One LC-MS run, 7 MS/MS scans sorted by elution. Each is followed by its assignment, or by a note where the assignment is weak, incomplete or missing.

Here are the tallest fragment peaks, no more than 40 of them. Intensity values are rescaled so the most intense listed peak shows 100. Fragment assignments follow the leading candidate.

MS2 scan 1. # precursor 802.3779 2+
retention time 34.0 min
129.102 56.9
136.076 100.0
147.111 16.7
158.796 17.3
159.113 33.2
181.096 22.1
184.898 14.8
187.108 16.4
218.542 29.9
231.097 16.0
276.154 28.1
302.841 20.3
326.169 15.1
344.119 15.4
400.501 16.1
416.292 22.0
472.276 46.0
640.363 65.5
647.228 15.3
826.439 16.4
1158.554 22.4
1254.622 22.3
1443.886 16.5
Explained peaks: 147.111: y(1) +K; 276.154: y(2) +E; 472.276: y(4) +PV; 640.363: y(6) +PA; 826.439: y(8) +GE; 1254.622: y(12); 129.102: y(1)-H2O; 231.097: int(TE); 326.169: int(PVE); 136.076: imm. Y
Candidate peptides: {"EGYPTETGEPAPVEK": "90%"}

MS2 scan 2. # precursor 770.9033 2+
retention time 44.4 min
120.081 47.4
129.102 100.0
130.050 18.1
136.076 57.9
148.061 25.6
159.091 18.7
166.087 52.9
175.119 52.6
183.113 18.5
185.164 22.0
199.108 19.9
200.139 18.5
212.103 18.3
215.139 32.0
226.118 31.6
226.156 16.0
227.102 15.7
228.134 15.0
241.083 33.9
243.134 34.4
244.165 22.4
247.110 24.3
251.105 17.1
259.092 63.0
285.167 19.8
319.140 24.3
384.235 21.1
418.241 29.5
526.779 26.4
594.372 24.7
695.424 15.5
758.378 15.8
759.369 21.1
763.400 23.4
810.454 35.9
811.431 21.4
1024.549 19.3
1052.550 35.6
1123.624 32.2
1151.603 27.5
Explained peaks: 148.061: y(1) +E; 285.167: b(2) +QR; 384.235: b(3) +V; 594.372: b(5) +PL; 695.424: b(6) +T; 810.454: b(7) +D; 1052.550: b(9) +NQ; 526.779: b(9)++; 1151.603: b(10) +V; 130.050: y(1)-H2O; 259.092: y(2)-H2O; 1024.549: a(9); 1123.624: a(10)
Candidate peptides: {"QRVPLTDNQVIEE": "99%"}

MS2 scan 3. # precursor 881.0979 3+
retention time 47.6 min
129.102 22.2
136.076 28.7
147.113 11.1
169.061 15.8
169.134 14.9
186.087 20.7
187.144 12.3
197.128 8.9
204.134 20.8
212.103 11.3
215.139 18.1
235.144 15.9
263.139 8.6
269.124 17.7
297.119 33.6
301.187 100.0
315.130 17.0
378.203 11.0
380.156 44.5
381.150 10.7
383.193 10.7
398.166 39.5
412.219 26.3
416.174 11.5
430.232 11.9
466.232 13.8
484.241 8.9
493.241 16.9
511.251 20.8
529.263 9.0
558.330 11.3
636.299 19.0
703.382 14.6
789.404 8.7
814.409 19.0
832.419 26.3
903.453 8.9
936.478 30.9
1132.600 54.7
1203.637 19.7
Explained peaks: 147.113: y(1) +K; 204.134: y(2) +G; 301.187: y(3) +P; 430.232: y(4) +E; 558.330: y(5) +K; 936.478: y(9); 1132.600: y(11) +PV; 1203.637: y(12) +A; 789.404: y(16)++; 315.130: b(3) +EGQ; 416.174: b(4) +T; 529.263: b(5) +L; 129.102: y(1)-H2O; 412.219: y(4)-H2O; 703.382: y(6)-H2O; 169.061: b(2)-H2O; 297.119: b(3)-H2O; 398.166: b(4)-H2O; 511.251: b(5)-H2O; 169.134: int(PV-CO); 186.087: int(GQ); 187.144: int(TL-CO); 197.128: int(PV); 215.139: int(TL); 235.144: int(YV-CO); 263.139: int(YV); 378.203: int(TLY); 136.076: imm. Y
Candidate peptides: {"EGQTLYVGTN[+0.9840]GGLM[+15.9949]APVGGTYKEPGK": "85%"}

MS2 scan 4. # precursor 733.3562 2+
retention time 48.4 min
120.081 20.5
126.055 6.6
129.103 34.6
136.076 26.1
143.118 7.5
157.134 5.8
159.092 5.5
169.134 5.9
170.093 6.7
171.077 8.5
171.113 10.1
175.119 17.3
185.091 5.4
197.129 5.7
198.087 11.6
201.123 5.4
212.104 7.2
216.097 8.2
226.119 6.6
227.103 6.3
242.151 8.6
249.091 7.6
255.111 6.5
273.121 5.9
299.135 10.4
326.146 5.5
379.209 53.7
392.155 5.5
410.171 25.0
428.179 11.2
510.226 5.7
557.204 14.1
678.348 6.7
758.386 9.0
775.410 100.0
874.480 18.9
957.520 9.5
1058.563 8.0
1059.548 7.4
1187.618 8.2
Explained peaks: 175.119: y(1) +R; 379.209: y(3) +FG; 678.348: y(6) +LAD; 775.410: y(7) +P; 874.480: y(8) +V; 216.097: b(2) +QS; 273.121: b(3) +G; 758.386: y(7)-NH3; 957.520: y(9)-CH4SO; 1058.563: y(10)-CH4SO; 198.087: b(2)-H2O; 255.111: b(3)-H2O; 326.146: b(4)-H2O; 428.179: b(5)-NH3; 169.134: int(VP-CO); 197.129: int(VP); 249.091: int(TM[+15.9949]); 120.081: imm. F
Candidate peptides: {"QSGATM[+15.9949]VPLADFGR": "99%"}

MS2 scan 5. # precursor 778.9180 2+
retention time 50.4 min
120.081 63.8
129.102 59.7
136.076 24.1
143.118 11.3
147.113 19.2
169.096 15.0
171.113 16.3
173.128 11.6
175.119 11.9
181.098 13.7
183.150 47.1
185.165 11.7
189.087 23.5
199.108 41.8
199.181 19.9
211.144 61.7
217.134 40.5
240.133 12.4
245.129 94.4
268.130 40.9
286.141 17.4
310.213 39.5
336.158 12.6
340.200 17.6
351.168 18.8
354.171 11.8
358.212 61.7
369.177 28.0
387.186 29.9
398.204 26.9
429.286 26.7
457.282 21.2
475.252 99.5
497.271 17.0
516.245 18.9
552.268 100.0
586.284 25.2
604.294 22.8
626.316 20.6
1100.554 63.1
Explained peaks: 147.113: y(1) +K; 475.252: y(5); 604.294: y(6) +E; 1100.554: y(12); 245.129: b(2) +FP; 358.212: b(3) +I; 457.282: b(4) +V; 129.102: y(1)-H2O; 586.284: y(6)-H2O; 340.200: b(3)-H2O; 217.134: a(2); 429.286: a(4); 143.118: int(AV-CO); 169.096: int(PA); 171.113: int(AV); 183.150: int(PI-CO); 211.144: int(PI); 310.213: int(PIV); 398.204: int(PASAA); 497.271: int(PASAAV); 120.081: imm. F
Candidate peptides: {"FPIVPASAAVEPSSGK": "90%"}

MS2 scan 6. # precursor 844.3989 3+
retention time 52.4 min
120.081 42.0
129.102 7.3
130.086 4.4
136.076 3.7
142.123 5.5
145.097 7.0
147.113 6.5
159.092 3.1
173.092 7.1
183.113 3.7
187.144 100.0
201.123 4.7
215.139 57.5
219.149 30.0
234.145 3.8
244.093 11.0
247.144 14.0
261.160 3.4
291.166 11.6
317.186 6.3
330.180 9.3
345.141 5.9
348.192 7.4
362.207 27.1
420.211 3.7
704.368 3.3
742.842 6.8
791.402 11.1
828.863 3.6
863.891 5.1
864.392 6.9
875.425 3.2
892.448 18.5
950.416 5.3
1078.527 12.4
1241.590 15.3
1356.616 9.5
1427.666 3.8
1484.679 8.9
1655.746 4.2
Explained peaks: 147.113: y(1) +K; 234.145: y(2) +S; 291.166: y(3) +G; 420.211: y(4) +E; 704.368: y(6) +RQ; 791.402: y(7) +S; 892.448: y(8) +T; 1078.527: y(9) +W; 1241.590: y(10) +Y; 1356.616: y(11) +D; 1427.666: y(12) +A; 1484.679: y(13) +G; 742.842: y(13)++; 1655.746: y(15) +GN; 863.891: y(16)++ +A; 215.139: b(2) +TI; 362.207: b(3) +F; 129.102: y(1)-H2O; 130.086: y(1)-NH3; 875.425: y(8)-NH3; 187.144: a(2); 145.097: int(TA-CO); 173.092: int(TA); 183.113: int(VT-H2O); 201.123: int(VT); 219.149: int(FV-CO); 244.093: int(AGD); 247.144: int(FV); 261.160: int(IF); 330.180: int(FVT-H2O); 345.141: int(TAGD); 348.192: int(FVT); 120.081: imm. F; 136.076: imm. Y; 159.092: imm. W; 864.392: y(16)++ 13C
Candidate peptides: {"TIFVTAGDAGNGADYWTSRQEGSK": "75%"}

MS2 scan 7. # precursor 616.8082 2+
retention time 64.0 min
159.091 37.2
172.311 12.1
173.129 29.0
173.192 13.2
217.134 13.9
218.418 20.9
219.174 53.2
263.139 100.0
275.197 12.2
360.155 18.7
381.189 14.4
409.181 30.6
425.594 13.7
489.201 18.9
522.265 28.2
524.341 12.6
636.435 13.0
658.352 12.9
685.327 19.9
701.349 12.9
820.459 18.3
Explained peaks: 263.139: y(2) +PF; 409.181: b(4); 522.265: b(5) +L; 685.327: b(6) +Y; 381.189: a(4); 159.091: imm. W
Candidate peptides: {"AAHELYVWPF": "80%"}

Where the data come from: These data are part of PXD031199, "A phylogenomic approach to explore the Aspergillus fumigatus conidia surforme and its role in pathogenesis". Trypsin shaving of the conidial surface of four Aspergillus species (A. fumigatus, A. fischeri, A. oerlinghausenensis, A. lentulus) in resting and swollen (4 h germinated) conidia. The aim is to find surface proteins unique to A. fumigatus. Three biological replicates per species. Recorded for this sample: material: conidial surface peptides (trypsin shaving); medium: potato dextrose agar. The digest was prepared with trypsin. Instrument | Q Exactive HF.